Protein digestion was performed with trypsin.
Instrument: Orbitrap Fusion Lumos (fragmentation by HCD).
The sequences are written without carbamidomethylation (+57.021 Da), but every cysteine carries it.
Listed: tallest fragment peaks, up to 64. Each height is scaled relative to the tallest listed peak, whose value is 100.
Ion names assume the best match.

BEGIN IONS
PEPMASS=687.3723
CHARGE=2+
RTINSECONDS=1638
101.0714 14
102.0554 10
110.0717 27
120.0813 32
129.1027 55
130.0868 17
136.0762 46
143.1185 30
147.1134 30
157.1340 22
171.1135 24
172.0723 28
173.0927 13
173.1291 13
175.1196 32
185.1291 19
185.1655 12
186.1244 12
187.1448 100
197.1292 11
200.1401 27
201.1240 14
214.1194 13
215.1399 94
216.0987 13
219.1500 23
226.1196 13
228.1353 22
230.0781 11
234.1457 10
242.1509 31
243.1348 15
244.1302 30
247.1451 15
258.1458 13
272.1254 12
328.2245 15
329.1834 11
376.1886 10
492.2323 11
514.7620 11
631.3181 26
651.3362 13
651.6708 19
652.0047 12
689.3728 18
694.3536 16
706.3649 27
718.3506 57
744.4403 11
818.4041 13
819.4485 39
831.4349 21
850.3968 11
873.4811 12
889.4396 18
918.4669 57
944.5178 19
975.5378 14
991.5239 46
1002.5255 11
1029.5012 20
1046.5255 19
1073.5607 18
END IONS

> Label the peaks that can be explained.
ion	m/z
y1	147.1134
y6	631.3181
y7	718.3506
y8	831.4349
y9	918.4669
y10	1046.5255
b2	215.1399
b3	328.2245
y1-H2O	129.1027
y1-NH3	130.0868
y2-NH3	258.1458
y10-NH3	1029.5012
y10-H2O++	514.7620
b2-H2O	197.1292
a2	187.1448
int(IQS)	329.1834
imm Q	101.0714

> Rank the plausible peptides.
TLIQSLSGGNQQK, firm, 99%
Probable co-eluting peptide: ALIEAELEAQKR (2+), giving y1 175.1196, b2 185.1291, y6 744.4403, y7 873.4811, y8 944.5178, y9 1073.5607